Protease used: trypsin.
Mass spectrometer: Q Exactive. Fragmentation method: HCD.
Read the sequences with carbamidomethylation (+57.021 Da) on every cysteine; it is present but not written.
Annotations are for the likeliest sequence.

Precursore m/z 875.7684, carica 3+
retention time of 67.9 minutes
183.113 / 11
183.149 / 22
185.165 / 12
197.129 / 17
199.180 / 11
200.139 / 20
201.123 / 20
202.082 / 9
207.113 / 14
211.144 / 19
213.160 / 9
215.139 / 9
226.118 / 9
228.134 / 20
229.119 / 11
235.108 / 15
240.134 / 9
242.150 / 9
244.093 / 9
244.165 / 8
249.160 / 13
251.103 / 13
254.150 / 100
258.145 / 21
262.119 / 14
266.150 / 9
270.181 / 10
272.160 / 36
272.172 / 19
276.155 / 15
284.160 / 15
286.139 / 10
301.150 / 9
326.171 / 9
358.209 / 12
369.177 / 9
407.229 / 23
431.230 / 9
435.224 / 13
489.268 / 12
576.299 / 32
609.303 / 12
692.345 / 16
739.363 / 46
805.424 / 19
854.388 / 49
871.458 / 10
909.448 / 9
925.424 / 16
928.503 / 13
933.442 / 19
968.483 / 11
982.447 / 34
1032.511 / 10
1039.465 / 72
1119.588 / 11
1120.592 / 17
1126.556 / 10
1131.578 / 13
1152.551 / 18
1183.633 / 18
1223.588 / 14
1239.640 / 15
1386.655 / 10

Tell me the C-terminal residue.
Lysine (K).

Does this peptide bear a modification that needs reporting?
Yes, specifically deamidation on N18.

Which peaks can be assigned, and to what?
[(183.11, "SL-H2O internal"), (197.13, "PV internal"), (200.14, "NI-CO internal"), (201.12, "SL internal"), (202.08, "SN internal"), (207.11, "SF-CO internal"), (228.13, "NI internal"), (229.12, "VE internal"), (235.11, "SF internal"), (242.15, "ALG internal"), (244.09, "GAN[+0.9840] internal"), (244.17, "a3"), (251.10, "YS internal"), (254.15, "b3-H2O"), (258.15, "y2-H2O"), (262.12, "FN internal"), (266.15, "PVS-H2O internal"), (272.16, "b3"), (276.16, "y2"), (284.16, "PVS internal"), (301.15, "SNV internal"), (407.23, "a4"), (431.23, "PVSF internal"), (435.22, "b4"), (489.27, "y4"), (576.30, "y5"), (739.36, "y6"), (854.39, "y7"), (925.42, "y8"), (982.45, "y9"), (1039.47, "y10"), (1126.56, "b10"), (1152.55, "y11"), (1223.59, "y12"), (1239.64, "b11"), (1386.66, "y13")]

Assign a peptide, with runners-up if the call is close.
ASLYPVSFFNIYALGGAN[+0.9840]YSNVEK (confidence 0.99)

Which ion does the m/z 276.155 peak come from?
The ion at m/z 276.155 is y2, corresponding to the last 2 residues (EK), charge 1+.

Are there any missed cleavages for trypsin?
No missed cleavages.

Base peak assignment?
m/z 254.150 is labelled b3-H2O, which refers to the first 3 residues (ASL), charge 1+ after loss of water.

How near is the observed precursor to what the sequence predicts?
That is an error of +1.3 ppm, since the calculated m/z is 875.7672.